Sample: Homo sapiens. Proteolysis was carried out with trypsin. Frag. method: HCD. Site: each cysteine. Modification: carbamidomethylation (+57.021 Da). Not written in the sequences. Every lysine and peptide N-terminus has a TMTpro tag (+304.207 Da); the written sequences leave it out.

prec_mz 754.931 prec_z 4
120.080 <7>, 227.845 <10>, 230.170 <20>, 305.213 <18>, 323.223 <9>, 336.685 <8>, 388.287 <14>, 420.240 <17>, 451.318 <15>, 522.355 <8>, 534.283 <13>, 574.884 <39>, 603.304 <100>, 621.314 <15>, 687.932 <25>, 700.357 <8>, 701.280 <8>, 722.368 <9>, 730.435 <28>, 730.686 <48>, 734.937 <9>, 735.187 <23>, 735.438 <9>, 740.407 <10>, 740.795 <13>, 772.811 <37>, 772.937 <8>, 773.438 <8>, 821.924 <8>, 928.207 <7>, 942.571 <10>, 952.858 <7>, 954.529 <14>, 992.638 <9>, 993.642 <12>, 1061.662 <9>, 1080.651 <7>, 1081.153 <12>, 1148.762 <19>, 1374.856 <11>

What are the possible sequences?
DNS(+79.97)PPPAFKPEPPKAK
Estimated probability: 0.99

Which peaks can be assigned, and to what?
y1 (451.318); y2 (522.355); y5 (1148.762); y5²⁺ (574.884); y7 (1374.856); y7²⁺ (687.932); y11²⁺ (1061.662); y13³⁺ (772.811); b1 (420.240); b2 (534.283); b3 (701.280); b9²⁺ (821.924); b3-H3PO4 (603.304); b4-H3PO4 (700.357); b9-H3PO4²⁺ (772.937); precursor-H3PO4⁴⁺ (730.435); int. PPPAFK (942.571); imm(F) (120.080); cleaved tag (305.213); precursor-H3PO4⁴⁺+i (730.686); b9-H3PO4²⁺+i (773.438)